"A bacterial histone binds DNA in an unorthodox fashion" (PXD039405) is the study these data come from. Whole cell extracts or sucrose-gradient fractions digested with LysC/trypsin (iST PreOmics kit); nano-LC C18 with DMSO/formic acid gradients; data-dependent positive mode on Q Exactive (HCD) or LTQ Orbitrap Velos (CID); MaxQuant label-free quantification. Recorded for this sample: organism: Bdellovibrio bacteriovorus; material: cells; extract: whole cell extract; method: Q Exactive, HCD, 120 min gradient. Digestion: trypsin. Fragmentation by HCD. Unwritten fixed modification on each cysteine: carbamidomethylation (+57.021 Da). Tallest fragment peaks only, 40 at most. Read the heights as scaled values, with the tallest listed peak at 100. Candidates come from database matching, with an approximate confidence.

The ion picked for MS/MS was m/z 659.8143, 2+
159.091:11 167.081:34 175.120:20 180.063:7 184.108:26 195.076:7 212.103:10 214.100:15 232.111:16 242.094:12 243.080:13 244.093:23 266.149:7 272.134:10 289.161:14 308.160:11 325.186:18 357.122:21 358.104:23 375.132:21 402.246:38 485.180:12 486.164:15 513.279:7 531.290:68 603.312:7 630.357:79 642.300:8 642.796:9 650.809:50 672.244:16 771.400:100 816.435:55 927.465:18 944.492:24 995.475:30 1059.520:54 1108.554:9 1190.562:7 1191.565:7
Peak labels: 175.12 y1 +R; 289.16 y2 +N; 402.25 y3 +L; 531.29 y4 +E; 630.36 y5 +V; 816.44 y6 +W; 944.49 y7 +Q; 1059.52 y8 +D; 1190.56 y9 +M; 375.13 b3 +QMD; 272.13 y2-NH3; 513.28 y4-H2O; 927.47 y7-NH3; 242.09 b2-H2O; 243.08 b2-NH3; 357.12 b3-H2O; 358.10 b3-NH3; 485.18 b4-H2O; 486.16 b4-NH3; 672.24 b5-NH3; 232.11 a2; 650.81 precursor-H2O 2+; 244.09 int DQ; 159.09 W immonium; 1191.57 y9 13C
ID: QMDQWVELNR
Assignment confidence: firm
Could also be: none
Modifications: none
Molecular formula: C56H87N17O18S
Theoretical neutral mass: 1317.6136 Da
Precursor mass error: +0.4 ppm
Matched intensity: 68%
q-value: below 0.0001
Protein: Uncharacterized protein (B9G79_08850, A0A1Z3NDB6)
Position in protein: 65-74
Organism: Bdellovibrio bacteriovorus
Measured neutral mass: 1317.614 Da
Order taken from the database: none